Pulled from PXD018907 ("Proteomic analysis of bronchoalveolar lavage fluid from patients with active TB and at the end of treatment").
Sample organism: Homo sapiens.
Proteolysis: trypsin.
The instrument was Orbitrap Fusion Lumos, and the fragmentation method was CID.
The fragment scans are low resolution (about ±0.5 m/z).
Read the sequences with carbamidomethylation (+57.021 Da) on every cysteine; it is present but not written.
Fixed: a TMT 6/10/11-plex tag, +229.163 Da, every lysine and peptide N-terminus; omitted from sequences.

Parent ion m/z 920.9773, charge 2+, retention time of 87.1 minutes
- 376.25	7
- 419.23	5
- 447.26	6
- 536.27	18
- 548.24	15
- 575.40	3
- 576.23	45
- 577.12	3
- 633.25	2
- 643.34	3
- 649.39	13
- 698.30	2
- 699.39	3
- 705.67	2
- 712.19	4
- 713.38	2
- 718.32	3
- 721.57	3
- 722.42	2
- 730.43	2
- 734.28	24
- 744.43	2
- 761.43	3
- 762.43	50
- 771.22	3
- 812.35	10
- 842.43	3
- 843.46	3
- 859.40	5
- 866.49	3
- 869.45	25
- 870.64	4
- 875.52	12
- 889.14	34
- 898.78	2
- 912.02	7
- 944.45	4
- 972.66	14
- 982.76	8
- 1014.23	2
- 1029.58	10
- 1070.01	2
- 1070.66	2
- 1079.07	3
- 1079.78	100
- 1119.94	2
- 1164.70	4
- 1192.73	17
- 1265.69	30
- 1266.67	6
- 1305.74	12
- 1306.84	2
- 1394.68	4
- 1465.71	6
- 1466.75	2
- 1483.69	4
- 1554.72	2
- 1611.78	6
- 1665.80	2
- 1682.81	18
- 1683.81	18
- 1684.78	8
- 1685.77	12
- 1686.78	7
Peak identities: y1 (376.25) | y2 (536.27) | y3 (649.39) | y4 (812.35) | y5 (869.45) | y6 (982.76) | y7 (1079.78) | y8 (1265.69) | y9 (1394.68) | y10 (1554.72) | b2 (447.26) | b3 (576.23) | b4 (762.43) | b5 (859.40) | b6 (972.66) | b7 (1029.58) | b8 (1192.73) | b9 (1305.74) | b10 (1465.71) | b4-H2O (744.43) | a2 (419.23) | a3 (548.24) | a4 (734.28) | a6 (944.45) | p-H2O++ (912.02) | b3 iso1 (577.12) | y5 iso1 (870.64) | y8 iso1 (1266.67) | b9 iso1 (1306.84) | b10 iso1 (1466.75)
Rank 1: GCEWPLGYICK (0.99)
Elemental formula: C78[13C]8H131N17[15N]2O21S2
Precursor mass error: -0.9 ppm
Bonds covered: 10 of 10
Protein: Macrophage mannose receptor 1 (MRC1, P22897)
Location: 477-487